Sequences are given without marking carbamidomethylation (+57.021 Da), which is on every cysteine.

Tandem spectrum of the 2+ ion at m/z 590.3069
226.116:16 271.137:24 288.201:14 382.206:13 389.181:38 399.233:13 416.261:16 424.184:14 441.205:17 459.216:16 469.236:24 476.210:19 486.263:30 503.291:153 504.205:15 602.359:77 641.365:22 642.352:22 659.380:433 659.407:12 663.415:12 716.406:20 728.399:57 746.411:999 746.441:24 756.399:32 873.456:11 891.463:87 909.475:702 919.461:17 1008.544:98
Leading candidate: GNVYSGVSQIR - almost certain, 99%
Molecular formula: C50H82N16O17
Intensity explained: 91%
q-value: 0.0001
Fragment assignments: b3 (271.137), y2 (288.201), y3-NH3 (399.233), y3 (416.261), y4-NH3 (486.263), y4 (503.291), b5-NH3 (504.205), y5 (602.359), y6-H2O (641.365), y6-NH3 (642.352), y6 (659.380), y7-H2O (728.399), y7 (746.411), y8-H2O (891.463), y8 (909.475), y9 (1008.544)

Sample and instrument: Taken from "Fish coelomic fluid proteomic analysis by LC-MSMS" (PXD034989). Enzymatic digestion was performed using trypsin. Acquisition instrument: timsTOF Pro.